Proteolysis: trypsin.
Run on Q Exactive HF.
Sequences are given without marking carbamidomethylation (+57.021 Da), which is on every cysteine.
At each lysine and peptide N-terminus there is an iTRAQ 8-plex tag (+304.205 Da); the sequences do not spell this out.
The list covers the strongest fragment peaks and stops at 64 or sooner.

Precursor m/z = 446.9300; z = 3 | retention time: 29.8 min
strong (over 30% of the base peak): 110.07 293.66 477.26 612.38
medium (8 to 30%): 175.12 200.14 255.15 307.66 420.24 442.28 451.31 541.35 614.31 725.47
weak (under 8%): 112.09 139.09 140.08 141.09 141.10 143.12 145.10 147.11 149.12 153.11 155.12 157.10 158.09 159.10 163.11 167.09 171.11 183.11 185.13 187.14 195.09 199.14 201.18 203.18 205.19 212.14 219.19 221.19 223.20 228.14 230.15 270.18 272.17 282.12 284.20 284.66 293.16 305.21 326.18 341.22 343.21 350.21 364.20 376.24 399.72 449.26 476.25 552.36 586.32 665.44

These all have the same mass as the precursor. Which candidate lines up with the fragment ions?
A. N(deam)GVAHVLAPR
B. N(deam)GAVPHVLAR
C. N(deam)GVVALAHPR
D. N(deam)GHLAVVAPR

Candidate D, N(deam)GHLAVVAPR.

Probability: 99%
Marked peaks: 110.07 -> imm. H | 112.09 -> imm. R-NH3 | 143.12 -> AV-CO internal | 158.09 -> y1-NH3 | 167.09 -> GH-CO internal | 171.11 -> AV internal | 175.12 -> y1 | 185.13 -> LA internal | 195.09 -> GH internal | 199.14 -> VV internal | 255.15 -> y2-NH3 | 270.18 -> AVV internal | 272.17 -> y2 | 284.20 -> LAV internal | 307.66 -> b3++ | 326.18 -> y3-NH3 | 341.22 -> AVVA internal | 343.21 -> y3 | 364.20 -> b4++ | 399.72 -> b5++ | 420.24 -> b1 | 442.28 -> y4 | 449.26 -> b6++ | 477.26 -> b2 | 541.35 -> y5 | 586.32 -> a3 | 612.38 -> y6 | 614.31 -> b3 | 725.47 -> y7